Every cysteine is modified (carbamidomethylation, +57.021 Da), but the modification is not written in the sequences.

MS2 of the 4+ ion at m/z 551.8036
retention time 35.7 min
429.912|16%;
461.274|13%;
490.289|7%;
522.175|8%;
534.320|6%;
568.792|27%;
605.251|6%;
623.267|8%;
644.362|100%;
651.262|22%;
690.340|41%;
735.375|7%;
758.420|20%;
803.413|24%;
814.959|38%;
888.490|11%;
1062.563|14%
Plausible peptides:
1. ISNNFLLDPKDLESKLTEK - 0.90
Mods: none
Calculated mass: 2203.1736 Da
Error: +5.3 ppm
Share of listed intensity explained: 56%
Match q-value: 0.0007
Measured neutral mass: 2203.185 Da
Order taken from the database: I1-N4, L7-D8, P9-K10, D11-K15, L16-K19
Peaks accounted for:
| m/z | ion |
|---|---|
| 644.362 | y11++ |
| 814.959 | y14++ |
| 758.420 | y13++ |
| 429.912 | y11+++ |
| 1062.563 | y9 |
| 888.490 | y15++ |
| 490.289 | y4 |

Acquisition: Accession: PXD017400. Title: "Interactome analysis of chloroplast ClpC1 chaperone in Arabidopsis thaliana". The sample was obtained from Arabidopsis thaliana. Sample details: material: rosette leaf, StrepTactin affinity eluate. Digestion: trypsin. Mass spectrometer: Q Exactive.